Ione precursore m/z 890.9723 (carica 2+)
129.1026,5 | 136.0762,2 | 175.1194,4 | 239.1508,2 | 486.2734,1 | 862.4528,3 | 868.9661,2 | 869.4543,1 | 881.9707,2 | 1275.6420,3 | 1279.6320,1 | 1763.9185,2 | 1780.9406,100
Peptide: VRFVNSGTEAVMTTIR [60%]
Measured neutral mass: 1779.930 Da
Fragment assignments:
129.1026,5 [unknown] | 136.0762,2 [unknown] | 175.1194,4 [y1] | 239.1508,2 [b2-NH3] | 486.2734,1 [unknown] | 862.4528,3 [unknown] | 868.9661,2 [unknown] | 869.4543,1 [unknown] | 881.9707,2 [p-H2O^2+] | 1275.6420,3 [unknown] | 1279.6320,1 [y12] | 1763.9185,2 [unknown] | 1780.9406,100 [p]

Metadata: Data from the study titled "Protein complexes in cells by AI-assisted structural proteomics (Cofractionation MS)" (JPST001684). The sample was obtained from Bacillus subtilis subsp. subtilis str. 168. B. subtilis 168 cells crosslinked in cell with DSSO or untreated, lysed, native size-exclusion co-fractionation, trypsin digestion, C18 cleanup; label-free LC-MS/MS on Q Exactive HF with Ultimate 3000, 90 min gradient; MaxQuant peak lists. The proteins had been digested by trypsin.